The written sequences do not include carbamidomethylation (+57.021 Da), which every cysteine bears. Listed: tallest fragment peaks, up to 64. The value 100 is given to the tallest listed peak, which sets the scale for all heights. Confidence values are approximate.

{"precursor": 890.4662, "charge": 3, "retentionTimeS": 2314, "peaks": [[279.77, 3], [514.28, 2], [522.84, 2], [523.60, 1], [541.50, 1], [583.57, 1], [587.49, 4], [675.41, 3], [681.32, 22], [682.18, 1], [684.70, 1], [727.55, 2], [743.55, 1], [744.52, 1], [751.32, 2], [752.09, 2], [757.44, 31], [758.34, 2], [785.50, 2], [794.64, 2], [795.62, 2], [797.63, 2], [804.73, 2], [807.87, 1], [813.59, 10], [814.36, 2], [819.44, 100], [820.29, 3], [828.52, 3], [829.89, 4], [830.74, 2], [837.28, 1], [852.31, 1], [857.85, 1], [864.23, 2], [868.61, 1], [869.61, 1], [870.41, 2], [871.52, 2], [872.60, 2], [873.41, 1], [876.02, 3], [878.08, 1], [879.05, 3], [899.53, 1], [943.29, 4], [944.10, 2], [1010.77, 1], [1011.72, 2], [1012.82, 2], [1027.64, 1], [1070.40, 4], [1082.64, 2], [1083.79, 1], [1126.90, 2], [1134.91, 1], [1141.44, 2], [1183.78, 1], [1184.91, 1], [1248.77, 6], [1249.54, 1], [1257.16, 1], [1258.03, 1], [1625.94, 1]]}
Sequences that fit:
* VDADLDRLLATLAEEQATADRLNR [strong]
PTMs: none; Calculated monoisotopic mass: 2668.3780 Da; Intensity explained: 65%; Bonds covered: 7 of 23; Taxon: Mycobacterium tuberculosis
Fragment matches: y4++ = 279.77 | y10++ = 587.49 | y15++ = 829.89 | y17++ = 943.29 | y18+++ = 681.32 | y22+++ = 819.44 | b15++ = 813.59 | y7-NH3 = 828.52 | y20+++ or a7 = 757.44

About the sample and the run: Derived from Mycobacterium tuberculosis variant bovis BCG. The peptides result from digestion with trypsin. Acquired on LTQ Orbitrap Velos Pro. Expect fragment mass errors of up to 0.5 m/z.